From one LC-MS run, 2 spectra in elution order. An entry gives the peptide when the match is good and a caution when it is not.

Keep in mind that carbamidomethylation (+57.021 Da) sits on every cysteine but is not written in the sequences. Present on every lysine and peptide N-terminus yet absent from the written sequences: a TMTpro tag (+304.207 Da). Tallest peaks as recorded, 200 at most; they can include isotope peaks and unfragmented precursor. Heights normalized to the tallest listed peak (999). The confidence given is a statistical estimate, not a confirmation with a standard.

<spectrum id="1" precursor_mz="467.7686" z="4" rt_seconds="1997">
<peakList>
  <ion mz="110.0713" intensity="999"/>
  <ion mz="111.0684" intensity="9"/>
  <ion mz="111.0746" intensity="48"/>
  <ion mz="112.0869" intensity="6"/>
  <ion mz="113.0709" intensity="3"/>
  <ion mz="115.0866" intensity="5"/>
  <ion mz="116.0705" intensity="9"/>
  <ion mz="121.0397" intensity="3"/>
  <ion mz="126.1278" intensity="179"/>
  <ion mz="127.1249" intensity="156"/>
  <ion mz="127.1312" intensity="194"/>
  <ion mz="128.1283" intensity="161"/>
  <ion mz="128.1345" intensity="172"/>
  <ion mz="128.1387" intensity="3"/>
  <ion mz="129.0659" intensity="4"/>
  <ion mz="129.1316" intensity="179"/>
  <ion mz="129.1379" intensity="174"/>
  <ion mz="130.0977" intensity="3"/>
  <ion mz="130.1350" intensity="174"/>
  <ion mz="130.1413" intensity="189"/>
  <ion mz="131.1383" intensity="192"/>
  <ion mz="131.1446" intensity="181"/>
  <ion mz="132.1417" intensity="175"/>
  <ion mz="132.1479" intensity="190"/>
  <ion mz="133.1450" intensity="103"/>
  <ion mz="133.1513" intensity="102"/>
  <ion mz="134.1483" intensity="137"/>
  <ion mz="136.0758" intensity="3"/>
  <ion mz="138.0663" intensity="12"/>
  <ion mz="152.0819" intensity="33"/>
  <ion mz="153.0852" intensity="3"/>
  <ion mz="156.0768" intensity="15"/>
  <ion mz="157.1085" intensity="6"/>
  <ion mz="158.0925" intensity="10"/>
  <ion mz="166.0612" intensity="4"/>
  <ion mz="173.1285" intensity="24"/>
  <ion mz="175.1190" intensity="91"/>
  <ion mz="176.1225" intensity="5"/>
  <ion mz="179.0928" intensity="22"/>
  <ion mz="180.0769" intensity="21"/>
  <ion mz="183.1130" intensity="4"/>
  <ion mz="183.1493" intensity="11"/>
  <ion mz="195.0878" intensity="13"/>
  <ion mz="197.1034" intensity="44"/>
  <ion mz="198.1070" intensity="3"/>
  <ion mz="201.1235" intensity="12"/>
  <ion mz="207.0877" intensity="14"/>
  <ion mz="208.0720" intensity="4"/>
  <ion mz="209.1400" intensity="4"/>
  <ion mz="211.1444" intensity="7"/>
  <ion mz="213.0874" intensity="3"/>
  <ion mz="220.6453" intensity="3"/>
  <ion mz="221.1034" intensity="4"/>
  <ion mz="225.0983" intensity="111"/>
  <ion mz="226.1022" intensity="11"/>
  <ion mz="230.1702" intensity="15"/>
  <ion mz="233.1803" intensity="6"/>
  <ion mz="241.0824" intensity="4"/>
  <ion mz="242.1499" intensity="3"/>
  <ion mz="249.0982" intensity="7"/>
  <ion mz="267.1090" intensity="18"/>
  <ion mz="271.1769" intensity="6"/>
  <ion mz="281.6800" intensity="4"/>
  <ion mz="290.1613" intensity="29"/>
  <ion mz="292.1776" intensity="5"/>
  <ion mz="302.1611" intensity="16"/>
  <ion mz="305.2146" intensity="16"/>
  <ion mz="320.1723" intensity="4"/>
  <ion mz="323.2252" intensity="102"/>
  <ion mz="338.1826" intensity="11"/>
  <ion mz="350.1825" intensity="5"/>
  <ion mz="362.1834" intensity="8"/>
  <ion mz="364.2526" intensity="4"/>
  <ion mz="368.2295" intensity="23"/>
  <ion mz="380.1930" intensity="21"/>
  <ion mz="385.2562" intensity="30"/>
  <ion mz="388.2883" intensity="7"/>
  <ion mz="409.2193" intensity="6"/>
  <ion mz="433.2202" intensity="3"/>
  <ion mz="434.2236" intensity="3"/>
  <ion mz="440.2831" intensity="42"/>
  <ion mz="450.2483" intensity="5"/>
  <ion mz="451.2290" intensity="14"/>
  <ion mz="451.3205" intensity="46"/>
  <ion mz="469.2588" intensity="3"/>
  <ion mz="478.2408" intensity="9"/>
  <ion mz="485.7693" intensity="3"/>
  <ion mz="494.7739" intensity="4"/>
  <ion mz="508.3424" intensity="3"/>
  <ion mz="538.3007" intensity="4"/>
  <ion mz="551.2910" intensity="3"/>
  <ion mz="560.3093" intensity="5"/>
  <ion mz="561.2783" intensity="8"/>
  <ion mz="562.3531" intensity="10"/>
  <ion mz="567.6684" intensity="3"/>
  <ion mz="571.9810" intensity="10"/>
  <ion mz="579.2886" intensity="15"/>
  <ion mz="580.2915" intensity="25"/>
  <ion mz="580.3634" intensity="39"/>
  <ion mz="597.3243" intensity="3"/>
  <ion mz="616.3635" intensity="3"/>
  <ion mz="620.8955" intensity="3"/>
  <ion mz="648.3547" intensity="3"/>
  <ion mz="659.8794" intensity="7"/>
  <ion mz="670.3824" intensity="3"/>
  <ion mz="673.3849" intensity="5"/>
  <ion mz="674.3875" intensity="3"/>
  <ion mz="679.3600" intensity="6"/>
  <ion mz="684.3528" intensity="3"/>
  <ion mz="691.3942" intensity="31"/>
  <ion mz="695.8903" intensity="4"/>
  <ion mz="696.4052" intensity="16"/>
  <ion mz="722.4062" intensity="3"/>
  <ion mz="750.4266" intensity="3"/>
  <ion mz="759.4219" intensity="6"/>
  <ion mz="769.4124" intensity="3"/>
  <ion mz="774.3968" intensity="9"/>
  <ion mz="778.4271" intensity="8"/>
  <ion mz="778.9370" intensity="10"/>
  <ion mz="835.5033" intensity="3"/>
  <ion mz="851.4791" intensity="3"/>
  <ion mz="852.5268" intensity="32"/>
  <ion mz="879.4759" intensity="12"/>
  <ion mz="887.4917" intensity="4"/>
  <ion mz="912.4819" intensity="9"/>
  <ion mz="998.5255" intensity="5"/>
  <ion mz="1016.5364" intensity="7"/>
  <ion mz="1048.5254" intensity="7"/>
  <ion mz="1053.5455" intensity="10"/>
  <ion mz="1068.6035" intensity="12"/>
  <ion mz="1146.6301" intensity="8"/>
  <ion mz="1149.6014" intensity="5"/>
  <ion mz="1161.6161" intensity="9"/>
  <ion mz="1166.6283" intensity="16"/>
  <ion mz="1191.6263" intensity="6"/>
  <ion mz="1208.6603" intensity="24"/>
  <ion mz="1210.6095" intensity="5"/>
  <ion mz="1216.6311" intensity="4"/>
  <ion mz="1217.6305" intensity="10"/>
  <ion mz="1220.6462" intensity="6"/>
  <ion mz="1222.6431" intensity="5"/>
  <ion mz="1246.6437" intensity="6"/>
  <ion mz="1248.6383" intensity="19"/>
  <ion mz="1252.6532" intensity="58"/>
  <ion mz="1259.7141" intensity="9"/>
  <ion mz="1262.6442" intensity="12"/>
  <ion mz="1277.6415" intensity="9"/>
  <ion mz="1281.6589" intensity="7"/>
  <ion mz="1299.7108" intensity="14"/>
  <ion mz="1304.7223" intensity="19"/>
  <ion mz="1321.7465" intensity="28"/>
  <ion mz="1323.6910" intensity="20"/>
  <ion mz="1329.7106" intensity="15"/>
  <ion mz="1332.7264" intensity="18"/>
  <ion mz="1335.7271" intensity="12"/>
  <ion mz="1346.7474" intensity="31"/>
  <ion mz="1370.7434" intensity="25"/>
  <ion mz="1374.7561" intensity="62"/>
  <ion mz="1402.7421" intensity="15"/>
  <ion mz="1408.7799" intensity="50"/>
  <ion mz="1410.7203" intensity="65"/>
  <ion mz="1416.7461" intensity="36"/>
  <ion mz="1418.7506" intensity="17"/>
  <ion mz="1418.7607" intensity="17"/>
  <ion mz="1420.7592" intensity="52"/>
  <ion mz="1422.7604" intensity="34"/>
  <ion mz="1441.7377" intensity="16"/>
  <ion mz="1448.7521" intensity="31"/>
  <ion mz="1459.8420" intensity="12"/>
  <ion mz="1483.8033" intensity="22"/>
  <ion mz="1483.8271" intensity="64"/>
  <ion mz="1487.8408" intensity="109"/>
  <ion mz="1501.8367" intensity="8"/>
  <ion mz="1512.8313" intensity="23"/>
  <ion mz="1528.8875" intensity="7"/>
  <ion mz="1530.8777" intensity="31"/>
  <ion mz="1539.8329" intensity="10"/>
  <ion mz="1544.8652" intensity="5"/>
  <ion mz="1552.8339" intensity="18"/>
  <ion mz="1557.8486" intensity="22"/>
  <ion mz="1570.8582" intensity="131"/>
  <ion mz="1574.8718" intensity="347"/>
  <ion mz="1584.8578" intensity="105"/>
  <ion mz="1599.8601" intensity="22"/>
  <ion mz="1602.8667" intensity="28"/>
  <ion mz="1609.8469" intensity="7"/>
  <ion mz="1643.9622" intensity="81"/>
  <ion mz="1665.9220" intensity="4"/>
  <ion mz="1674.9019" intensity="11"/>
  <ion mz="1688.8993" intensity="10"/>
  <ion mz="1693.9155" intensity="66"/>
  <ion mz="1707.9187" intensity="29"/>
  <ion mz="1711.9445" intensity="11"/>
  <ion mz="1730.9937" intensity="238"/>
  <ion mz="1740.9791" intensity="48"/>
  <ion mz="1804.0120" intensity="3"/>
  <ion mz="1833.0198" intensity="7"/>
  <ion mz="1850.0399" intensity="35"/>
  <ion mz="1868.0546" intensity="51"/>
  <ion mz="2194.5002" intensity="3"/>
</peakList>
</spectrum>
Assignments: none
Top hit: unknown

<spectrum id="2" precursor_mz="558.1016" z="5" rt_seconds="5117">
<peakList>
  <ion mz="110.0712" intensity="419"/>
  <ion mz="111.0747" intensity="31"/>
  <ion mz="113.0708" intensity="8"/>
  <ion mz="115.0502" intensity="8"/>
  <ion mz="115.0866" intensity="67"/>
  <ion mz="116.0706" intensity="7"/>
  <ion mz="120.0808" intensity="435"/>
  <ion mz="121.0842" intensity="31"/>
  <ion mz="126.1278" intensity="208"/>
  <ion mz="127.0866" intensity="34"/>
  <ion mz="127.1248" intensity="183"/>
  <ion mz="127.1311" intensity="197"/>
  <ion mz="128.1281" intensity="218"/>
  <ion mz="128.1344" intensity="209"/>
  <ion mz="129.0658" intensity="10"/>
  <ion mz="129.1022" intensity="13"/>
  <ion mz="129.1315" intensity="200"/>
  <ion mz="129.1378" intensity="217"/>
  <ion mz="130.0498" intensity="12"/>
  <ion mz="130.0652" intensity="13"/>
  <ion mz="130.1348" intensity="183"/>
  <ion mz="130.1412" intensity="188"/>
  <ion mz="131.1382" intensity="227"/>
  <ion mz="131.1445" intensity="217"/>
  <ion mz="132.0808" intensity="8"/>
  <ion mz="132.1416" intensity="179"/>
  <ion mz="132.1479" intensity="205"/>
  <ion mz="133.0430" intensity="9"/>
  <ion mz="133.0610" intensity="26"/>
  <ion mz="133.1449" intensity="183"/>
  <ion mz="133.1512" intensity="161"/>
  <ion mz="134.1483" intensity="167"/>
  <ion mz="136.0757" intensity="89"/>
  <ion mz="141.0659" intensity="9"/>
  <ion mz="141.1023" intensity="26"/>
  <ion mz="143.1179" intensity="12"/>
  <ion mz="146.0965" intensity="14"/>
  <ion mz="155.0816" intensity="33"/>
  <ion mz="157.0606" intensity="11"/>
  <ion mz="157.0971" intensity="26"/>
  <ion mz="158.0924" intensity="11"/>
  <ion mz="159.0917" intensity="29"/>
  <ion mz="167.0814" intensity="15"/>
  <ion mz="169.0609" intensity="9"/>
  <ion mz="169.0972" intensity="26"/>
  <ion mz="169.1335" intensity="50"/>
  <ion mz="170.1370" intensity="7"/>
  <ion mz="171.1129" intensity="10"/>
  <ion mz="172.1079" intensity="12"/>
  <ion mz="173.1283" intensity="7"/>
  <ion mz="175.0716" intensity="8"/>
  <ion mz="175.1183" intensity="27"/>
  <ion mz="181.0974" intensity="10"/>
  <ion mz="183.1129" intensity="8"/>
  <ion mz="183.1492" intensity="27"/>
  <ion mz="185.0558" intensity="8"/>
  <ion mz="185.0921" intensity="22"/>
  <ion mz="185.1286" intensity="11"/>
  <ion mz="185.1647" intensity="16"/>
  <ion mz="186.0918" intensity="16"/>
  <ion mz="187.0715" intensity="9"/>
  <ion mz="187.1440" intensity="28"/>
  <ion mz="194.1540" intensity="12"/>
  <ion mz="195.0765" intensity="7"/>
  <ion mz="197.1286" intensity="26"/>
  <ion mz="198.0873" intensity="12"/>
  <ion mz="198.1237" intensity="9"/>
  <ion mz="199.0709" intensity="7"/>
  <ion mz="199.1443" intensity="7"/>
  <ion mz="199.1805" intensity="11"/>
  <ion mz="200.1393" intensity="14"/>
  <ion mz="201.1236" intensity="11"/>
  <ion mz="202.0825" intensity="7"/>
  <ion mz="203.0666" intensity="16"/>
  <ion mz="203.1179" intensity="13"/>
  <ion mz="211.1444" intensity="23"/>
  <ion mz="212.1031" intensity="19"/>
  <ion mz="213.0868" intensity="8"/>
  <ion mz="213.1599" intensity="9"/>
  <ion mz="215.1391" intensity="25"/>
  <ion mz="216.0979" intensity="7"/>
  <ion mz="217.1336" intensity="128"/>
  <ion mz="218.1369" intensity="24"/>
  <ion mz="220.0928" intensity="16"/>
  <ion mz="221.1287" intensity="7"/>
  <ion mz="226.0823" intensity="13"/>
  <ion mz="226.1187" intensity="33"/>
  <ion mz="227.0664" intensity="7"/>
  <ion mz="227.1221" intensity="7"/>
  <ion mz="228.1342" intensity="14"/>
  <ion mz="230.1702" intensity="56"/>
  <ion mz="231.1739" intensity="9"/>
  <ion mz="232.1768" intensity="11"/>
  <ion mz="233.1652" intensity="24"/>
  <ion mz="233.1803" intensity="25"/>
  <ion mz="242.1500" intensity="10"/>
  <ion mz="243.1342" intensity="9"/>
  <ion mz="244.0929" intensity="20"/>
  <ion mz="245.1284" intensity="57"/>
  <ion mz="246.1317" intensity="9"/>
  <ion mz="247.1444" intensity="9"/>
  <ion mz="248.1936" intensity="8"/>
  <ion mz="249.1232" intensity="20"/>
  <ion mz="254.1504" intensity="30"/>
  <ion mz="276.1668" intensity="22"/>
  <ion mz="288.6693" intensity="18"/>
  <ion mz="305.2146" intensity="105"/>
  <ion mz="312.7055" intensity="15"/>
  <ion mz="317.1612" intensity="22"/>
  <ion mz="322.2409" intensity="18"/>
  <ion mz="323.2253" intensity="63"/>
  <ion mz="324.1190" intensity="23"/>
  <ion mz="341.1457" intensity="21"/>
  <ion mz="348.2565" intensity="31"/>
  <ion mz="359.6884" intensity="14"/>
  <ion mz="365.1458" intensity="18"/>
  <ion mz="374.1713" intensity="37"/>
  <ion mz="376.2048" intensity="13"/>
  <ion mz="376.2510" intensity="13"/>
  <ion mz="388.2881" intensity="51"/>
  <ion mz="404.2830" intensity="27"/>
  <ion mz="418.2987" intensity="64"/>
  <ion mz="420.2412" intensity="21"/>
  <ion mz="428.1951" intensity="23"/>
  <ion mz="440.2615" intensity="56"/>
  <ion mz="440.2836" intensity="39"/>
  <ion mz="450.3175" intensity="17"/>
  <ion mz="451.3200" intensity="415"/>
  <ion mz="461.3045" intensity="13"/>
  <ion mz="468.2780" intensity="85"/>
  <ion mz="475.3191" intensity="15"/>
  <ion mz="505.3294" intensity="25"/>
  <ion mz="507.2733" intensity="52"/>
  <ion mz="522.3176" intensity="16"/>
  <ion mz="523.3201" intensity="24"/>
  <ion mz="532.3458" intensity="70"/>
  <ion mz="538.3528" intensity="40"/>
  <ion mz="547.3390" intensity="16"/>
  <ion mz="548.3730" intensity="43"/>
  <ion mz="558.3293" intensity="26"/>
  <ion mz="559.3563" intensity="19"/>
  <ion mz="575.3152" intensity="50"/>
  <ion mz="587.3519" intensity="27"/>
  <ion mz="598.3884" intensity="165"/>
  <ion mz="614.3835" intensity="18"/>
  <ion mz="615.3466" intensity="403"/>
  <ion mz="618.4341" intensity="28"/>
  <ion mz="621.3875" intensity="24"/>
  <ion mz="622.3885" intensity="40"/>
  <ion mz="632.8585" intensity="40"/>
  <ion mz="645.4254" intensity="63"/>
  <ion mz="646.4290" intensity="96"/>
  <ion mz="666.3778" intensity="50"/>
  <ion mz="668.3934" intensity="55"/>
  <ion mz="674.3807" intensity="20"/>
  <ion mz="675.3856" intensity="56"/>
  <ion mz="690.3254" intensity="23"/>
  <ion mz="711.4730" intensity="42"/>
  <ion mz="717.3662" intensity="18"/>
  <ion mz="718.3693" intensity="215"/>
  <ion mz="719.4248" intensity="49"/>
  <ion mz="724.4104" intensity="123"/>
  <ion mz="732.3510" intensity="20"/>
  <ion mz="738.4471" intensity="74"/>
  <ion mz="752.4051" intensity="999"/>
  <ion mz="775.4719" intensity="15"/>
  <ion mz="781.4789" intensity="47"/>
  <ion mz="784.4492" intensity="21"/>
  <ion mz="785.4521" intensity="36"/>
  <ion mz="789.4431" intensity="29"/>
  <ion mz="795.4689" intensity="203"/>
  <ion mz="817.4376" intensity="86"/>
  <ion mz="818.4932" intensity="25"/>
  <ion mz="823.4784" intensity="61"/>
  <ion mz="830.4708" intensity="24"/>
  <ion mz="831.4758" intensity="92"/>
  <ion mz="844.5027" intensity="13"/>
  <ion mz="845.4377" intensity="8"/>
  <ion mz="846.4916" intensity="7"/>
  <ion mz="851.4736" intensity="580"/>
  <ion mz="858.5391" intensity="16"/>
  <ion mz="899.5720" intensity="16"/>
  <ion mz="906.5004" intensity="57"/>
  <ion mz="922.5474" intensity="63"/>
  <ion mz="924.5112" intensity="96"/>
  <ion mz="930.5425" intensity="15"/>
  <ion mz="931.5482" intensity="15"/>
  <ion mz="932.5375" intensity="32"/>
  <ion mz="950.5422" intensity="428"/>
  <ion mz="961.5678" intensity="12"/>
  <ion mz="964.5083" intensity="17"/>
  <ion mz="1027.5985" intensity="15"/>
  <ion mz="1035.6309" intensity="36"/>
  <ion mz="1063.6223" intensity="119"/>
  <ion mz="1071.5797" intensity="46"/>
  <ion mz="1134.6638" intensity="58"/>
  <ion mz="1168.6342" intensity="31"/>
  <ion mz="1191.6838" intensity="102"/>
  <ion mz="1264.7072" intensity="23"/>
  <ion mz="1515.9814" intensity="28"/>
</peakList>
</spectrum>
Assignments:
- b3, 752.41
- b4, 851.47
- imm. F, 120.08
- b5, 950.54
- imm. H, 110.07
- y1, 451.32
- b2, 615.35
- reporter ion, 131.14
- reporter ion, 128.13
- reporter ion, 131.14
- reporter ion, 129.14
- reporter ion, 128.13
- reporter ion, 126.13
- reporter ion, 132.15
- y5, 795.47
- reporter ion, 129.13
- reporter ion, 127.13
- reporter ion, 130.14
- reporter ion, 130.13
- reporter ion, 127.12
- reporter ion, 133.14
- reporter ion, 132.14
- reporter ion, 134.15
- y2, 598.39
- reporter ion, 133.15
- internal-PF-28, 217.13
- a3, 724.41
- b6, 1063.62
- intact tag, 305.21
- b8, 1191.68
- y6, 924.51
- imm. Y, 136.08
- b1, 468.28
- y4, 738.45
- a5, 922.55
- a4, 823.48
- b7, 1134.66
- internal-PF, 245.13
- y6-18, 906.50
- y7, 1071.58
- a1, 440.28
- internal-PFE, 374.17
- a6, 1035.63
- internal-GP-28, 127.09
- internal-GP, 155.08
- internal-PQ, 226.12
- b5-18, 932.54
- imm. F isotope, 121.08
- y8, 1168.63
- imm. H isotope, 111.07
- a2, 587.35
- internal-SP-28, 157.10
- internal-PF-28 isotope, 218.14
- internal-SP, 185.09
- internal-PQD, 341.15
- internal-QD, 244.09
- internal-DS, 203.07
- internal-VI-28, 185.16
- internal-SP-18, 167.08
- internal-GGT(-18.01), 198.09
- internal-IA, 185.13
- internal-AG, 129.07
- internal-IAG, 242.15
- internal-VI, 213.16
- internal-EG, 187.07
- internal-PF isotope, 246.13
- internal-PQ-28, 198.12
- internal-GT(-18.01), 141.07
- internal-EG-18, 169.06
- internal-GT(-18.01)-28, 113.07
- internal-DS-18, 185.06
- internal-GG, 115.05
- internal-DS-28, 175.07
- internal-QD-28, 216.10
- internal-VV, 199.14
- internal-PQ isotope, 227.12
Top hit: YFHVVIAGPQDSPFEGGT(-18.01)FK
Est. probability: 0.85
Other contenders: another sequence or form (0.15)
Modifications: dehydration on T18 | Residues the ladder does not order: P9-S12, G17-T18

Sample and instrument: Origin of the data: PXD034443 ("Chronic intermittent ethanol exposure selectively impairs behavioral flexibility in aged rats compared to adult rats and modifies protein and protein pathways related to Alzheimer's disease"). Sample from Rattus norvegicus. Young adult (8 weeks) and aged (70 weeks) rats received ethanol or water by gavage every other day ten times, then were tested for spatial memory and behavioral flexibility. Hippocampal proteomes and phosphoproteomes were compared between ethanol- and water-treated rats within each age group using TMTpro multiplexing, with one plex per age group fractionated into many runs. Experimental condition: material: hippocampus; time: young adult (8 weeks old at start); tmt mix: ethanol gavage and water gavage rats; fraction: 12. The sample was digested using trypsin. Instrument | Q Exactive HF.